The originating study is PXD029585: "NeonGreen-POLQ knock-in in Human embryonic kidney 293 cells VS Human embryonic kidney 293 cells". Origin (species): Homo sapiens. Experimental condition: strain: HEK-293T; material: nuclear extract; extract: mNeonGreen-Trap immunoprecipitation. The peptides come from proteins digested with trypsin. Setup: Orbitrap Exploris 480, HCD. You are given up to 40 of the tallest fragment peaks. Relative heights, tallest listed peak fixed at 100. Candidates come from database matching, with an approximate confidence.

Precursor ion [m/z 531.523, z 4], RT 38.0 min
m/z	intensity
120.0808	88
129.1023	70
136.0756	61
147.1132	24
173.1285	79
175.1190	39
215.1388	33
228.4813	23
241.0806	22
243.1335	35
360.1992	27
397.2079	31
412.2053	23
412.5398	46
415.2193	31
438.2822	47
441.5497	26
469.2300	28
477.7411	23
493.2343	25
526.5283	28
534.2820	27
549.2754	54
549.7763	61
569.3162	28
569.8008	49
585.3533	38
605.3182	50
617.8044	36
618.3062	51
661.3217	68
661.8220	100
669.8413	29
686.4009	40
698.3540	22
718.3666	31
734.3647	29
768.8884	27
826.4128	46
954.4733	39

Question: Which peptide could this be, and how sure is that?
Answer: LEATLQEEAAIQQEHREK
Match probability: 99%
Other possibilities: none found

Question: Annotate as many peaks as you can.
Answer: y11-NH3++ 13C (661.8220); y1-H2O+ (129.1023); y11-NH3++ (661.3217); y10++ (605.3182); y9++ (569.8008); y6+ (826.4128); y7+ (954.4733); b2+ (243.1335); a2+ (215.1388); b4+ (415.2193); b4-H2O+ (397.2079); y12++ (734.3647); y11++ (669.8413); y4+ (569.3162); y7-NH3++ (469.2300); y8++ (534.2820); y1+ (147.1132); y7++ (477.7411); y5+ (698.3540)
Another precursor seems to contribute: RLPAFTLSHLESHRDGQR, 4+, precursor 530.78. Ions: y1+ (175.1190); y3+ (360.1992); b4+ (438.2822); b5+ (585.3533); b6+ (686.4009)